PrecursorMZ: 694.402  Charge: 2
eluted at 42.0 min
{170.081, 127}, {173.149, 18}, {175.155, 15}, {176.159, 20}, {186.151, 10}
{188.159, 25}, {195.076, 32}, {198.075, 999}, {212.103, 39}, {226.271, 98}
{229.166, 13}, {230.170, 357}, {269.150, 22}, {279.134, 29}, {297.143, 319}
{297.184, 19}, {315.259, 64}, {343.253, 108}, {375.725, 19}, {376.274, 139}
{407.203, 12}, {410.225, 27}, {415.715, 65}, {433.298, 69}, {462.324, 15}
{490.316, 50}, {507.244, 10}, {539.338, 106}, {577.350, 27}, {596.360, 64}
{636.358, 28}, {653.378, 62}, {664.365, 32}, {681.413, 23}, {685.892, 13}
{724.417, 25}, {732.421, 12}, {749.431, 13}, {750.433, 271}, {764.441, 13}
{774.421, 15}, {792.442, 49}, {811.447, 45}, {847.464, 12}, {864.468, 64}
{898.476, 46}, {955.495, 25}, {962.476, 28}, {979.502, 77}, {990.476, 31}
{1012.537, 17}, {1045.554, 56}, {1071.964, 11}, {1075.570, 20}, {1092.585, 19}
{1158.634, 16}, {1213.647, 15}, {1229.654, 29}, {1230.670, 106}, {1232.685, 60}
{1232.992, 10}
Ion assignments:
376.274: y1 +K[TMT6plex]
433.298: y2 +G
596.360: y3 +Y
724.417: y4 +Q
811.447: y5 +S
898.476: y6 +S
1045.554: y7 +F
343.253: b1 +[TMT6plex]-L
490.316: b2 +F
577.350: b3 +S
792.442: b5 +SQ
955.495: b6 +Y
1012.537: b7 +G
774.421: b5-H2O
315.259: a1
462.324: a2
685.892: precursor-NH3 2+
230.170: intact tag
Sequences that fit:
1. [TMT6plex]-LFSSQYGK[TMT6plex], 99%
Molecular formula: C59[13C]8H104N12[15N]2O17 | Bond coverage: 7 of 7 | Neutral mass: 1386.789 Da | Order not shown by the fragments: none

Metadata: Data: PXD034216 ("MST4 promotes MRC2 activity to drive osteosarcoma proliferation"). Taxon: Homo sapiens. Sample details: strain: SaOS-2; material: osteosarcoma cells; tmt mix: MST4 overexpression and empty vector control, three replicates each. Digestion of the proteins employed trypsin. Precursors were fragmented using HCD; instrument: Orbitrap Fusion.